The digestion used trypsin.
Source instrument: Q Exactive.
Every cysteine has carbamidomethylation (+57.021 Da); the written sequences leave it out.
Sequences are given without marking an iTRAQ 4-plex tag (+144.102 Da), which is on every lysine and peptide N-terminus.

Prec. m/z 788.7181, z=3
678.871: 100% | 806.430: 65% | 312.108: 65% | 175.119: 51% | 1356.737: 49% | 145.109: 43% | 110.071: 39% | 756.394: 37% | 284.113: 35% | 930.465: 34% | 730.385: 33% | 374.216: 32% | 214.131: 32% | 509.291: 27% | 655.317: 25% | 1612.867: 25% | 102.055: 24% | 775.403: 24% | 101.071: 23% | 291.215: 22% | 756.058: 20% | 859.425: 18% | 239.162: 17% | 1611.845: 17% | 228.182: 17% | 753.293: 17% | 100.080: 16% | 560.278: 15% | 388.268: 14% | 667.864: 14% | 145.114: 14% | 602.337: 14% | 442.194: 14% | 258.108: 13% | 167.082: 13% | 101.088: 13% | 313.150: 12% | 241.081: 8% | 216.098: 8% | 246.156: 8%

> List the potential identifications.
S[+79.9663]PSQEPSAPGKAEAVGEQAR
P(correct): 0.98

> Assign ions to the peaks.
175.12 → y1
246.16 → y2
374.22 → y3
560.28 → y5
730.39 → y7
859.43 → y8
930.47 → y9
1356.74 → y12
678.87 → y12(2+)
1611.85 → y15
806.43 → y15(2+)
312.11 → b1
753.29 → b5
655.32 → b5-H3PO4
284.11 → a1
756.06 → p-H3PO4(3+)
216.10 → int(SQ)
258.11 → int(QE)
313.15 → int(PSQ)
442.19 → int(PSQE)
101.07 → imm Q
102.06 → imm E
145.11 → tag ion
756.39 → p-H3PO4(3+) M+1

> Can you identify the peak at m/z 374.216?
Peak at m/z 374.216, assigned y3: the last 3 residues (QAR), charge 1+.

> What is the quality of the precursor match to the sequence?
The deviation from the calculated m/z of 788.7193 is -1.6 ppm.

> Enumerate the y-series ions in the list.
y1, y2, y3, y5, y7, y8, y9, y12 and y15.

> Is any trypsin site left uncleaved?
1; cleavage was missed after K11.